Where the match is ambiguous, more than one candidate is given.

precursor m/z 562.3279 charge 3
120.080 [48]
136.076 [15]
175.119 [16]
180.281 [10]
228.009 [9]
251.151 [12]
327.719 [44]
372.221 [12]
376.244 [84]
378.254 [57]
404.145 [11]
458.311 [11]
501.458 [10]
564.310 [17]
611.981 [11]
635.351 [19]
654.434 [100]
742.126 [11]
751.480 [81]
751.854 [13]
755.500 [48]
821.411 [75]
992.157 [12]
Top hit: LHAELAADLPPVLGLR
How sure: 0.99
Molecular formula: C77H129N21O21
Precursor error: -3.2 ppm
Bonds covered: 8 of 15
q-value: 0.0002
Protein: tRNA threonylcarbamoyladenosine biosynthesis protein TsaE (Pden_2797, A1B5T7)
Protein's organism: Paracoccus denitrificans
Precursor neutral mass: 1683.962 Da
Peak labels: 654.434 (y6) | 376.244 (y7^2) | 751.480 (y7) | 821.411 (b8) | 327.719 (y6^2) | 635.351 (b6) | 564.310 (b5) | 175.119 (y1) | 251.151 (b2) | 458.311 (y4)

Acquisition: This sample is of Paracoccus denitrificans SD1 origin. Conditions of this sample: material: cells. Protease used: trypsin. The measurements used Orbitrap Exploris 480 as the mass spectrometer and HCD for fragmentation.